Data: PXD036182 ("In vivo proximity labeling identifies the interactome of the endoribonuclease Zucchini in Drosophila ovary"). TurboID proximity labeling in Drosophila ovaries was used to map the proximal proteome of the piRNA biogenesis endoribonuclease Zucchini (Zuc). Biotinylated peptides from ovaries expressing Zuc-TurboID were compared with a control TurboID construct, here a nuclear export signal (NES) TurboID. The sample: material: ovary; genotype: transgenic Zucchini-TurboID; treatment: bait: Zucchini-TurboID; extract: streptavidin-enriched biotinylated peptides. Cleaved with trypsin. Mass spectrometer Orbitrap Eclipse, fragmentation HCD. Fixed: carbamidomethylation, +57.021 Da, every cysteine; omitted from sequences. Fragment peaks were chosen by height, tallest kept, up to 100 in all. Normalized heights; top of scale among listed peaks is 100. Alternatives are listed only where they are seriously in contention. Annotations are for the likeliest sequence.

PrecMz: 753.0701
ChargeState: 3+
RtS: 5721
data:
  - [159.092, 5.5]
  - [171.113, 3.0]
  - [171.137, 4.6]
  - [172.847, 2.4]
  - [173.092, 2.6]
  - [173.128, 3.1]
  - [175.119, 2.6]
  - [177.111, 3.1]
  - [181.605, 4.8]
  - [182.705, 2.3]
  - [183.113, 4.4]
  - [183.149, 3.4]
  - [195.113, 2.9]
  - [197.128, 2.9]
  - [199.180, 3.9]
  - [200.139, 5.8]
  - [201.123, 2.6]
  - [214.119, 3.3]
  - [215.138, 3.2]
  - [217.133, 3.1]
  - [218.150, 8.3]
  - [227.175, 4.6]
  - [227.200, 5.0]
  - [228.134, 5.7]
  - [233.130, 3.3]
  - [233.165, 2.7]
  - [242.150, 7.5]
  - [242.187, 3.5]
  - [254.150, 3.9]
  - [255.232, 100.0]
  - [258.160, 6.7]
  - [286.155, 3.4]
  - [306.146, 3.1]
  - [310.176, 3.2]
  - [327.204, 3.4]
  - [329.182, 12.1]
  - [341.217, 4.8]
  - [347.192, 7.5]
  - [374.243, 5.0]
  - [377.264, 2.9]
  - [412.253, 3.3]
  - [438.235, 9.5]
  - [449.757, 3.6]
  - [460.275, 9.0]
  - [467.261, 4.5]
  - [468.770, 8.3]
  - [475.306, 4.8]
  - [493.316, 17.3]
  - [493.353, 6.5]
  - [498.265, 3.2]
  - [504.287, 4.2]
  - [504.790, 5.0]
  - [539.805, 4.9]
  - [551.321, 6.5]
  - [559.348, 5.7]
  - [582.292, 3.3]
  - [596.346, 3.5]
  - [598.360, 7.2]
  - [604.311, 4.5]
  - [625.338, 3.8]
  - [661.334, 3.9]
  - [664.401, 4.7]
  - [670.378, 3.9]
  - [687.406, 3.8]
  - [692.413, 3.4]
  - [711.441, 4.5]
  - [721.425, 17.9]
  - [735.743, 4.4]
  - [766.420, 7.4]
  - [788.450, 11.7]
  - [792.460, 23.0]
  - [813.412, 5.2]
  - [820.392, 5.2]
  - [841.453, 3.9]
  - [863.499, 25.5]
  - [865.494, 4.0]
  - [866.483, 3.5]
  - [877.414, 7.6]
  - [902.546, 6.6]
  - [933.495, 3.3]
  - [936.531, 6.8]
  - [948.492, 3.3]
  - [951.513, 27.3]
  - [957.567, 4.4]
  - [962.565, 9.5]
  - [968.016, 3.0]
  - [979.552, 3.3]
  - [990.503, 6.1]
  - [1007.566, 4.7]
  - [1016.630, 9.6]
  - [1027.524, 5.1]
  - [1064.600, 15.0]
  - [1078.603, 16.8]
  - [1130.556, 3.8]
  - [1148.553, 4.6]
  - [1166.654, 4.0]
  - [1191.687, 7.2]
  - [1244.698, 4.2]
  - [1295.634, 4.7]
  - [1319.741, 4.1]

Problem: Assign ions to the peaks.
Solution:
- y2 +YK, 310.18
- y4 +GA, 438.24
- y5 +I, 551.32
- y6 +L, 664.40
- y7 +G, 721.43
- y8 +A, 792.46
- y9 +A, 863.50
- y10 +V, 962.57
- y12 +GF, 1166.65
- b7, 820.39
- b8 +G, 877.41
- b9 +I, 990.50
- b11 +TG, 1148.55
- b12 +F, 1295.63
- b8-CH4SO, 813.41
- b11-H2O, 1130.56
- internal-VAA, 242.15
- internal-TGF, 306.15
- internal-GITG, 329.18
- internal-GLIG, 341.22
- internal-PFM(ox)LVG, 661.33

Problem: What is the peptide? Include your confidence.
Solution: ESPFM(ox)LVGITGFVAAGLIGAYK
Estimated confidence: 0.99

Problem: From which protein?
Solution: FI02890p (CG17734-RB, B5RIK2), residues 59 to 80; number of other genes with the same peptide: 2.

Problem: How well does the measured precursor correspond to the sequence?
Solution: With a calculated m/z of 753.0694, the error comes to +0.9 ppm.

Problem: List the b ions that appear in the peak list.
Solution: b7, b8, b9, b11 and b12.

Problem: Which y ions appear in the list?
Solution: y2, y4, y5, y6, y7, y8, y9, y10 and y12.